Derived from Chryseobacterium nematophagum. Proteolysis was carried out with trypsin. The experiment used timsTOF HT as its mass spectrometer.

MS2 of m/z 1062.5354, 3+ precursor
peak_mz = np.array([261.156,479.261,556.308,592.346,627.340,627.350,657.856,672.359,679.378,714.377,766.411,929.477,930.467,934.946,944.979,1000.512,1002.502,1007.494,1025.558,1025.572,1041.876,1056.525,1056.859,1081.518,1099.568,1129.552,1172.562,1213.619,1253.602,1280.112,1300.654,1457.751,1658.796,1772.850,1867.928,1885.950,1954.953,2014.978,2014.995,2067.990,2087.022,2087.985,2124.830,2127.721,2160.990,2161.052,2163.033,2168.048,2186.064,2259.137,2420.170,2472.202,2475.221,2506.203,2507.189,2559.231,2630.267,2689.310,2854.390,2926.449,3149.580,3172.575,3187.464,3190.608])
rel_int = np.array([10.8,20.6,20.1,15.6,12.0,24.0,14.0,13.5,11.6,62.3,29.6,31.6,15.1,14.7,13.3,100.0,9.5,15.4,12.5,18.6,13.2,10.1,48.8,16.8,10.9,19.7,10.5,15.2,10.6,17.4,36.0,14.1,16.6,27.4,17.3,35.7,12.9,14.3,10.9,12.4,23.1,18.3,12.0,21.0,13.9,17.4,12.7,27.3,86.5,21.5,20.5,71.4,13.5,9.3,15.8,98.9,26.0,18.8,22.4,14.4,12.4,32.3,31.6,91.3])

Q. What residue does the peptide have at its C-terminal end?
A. Lysine [K].

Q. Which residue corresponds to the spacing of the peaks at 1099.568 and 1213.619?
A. Spacing 114.051 -> asparagine (N), residue mass 114.043.

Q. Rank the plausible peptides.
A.
1. VNKDVASPTIM(+15.99)GLDSNNLSNVAYSSIFANK [99%]

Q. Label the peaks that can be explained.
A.
y(2): 261.156
y(4): 479.261
b(5): 556.308
y(5): 592.346
b(6): 627.350
y(6): 679.378
b(7): 714.377
y(7): 766.411
y(8): 929.477
b(18)-NH3²⁺: 934.946
y(9): 1000.512
y(19)²⁺: 1007.494
b(10): 1025.558
precursor-H2O³⁺: 1056.525
precursor-NH3³⁺: 1056.859
y(10): 1099.568
y(11): 1213.619
y(24)²⁺: 1280.112
y(12): 1300.654
b(14): 1457.751
b(16): 1658.796
b(17): 1772.850
b(18)-H2O: 1867.928
b(18): 1885.950
b(19)-H2O: 1954.953
b(20): 2087.022
y(20): 2161.052
b(21)-H2O: 2168.048
b(21): 2186.064
b(23): 2420.170
y(23): 2472.202
b(24): 2507.189
y(24): 2559.231
y(25): 2630.267
b(26)-H2O: 2689.310
b(27): 2854.390

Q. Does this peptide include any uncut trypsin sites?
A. Yes, 1; the enzyme did not cut after K3.